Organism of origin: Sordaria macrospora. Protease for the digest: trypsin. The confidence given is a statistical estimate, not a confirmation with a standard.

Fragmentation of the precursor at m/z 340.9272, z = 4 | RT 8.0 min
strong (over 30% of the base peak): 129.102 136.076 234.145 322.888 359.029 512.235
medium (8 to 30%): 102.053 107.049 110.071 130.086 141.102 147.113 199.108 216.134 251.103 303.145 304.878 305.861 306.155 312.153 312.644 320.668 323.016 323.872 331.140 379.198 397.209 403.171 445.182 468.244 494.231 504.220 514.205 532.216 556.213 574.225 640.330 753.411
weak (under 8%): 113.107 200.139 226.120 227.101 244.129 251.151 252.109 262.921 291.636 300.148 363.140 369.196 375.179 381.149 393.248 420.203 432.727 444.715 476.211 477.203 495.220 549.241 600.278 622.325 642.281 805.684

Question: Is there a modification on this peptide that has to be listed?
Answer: No, none.

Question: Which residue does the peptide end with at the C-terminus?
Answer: Lysine (K).

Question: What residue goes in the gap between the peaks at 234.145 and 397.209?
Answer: The observed gap, 163.064, agrees with the residue mass of tyrosine (Y), 163.063.

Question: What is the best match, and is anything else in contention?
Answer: NLHNEIKDYSK
Confidence: almost certain
Other possibilities: none

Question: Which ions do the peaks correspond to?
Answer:
147.113 y1
234.145 y2
397.209 y3
199.108 y3²⁺
512.235 y4
640.330 y5
320.668 y5²⁺
753.411 y6
129.102 y1-H2O
130.086 y1-NH3
216.134 y2-H2O
379.198 y3-H2O
622.325 y5-H2O
312.153 y5-NH3²⁺
432.727 y7-H2O²⁺
200.139 a2
244.129 int(KD)
251.103 int(YS)
251.151 int(LH)
252.109 int(HN)
363.140 int(HNE-H2O)
381.149 int(HNE)
110.071 immonium H
136.076 immonium Y

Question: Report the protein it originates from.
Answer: PH domain-containing protein (SMACR_06313, A0A8S9A2Y7), residues 131 to 141.

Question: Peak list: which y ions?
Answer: y1, y2, y3, y4, y5 and y6.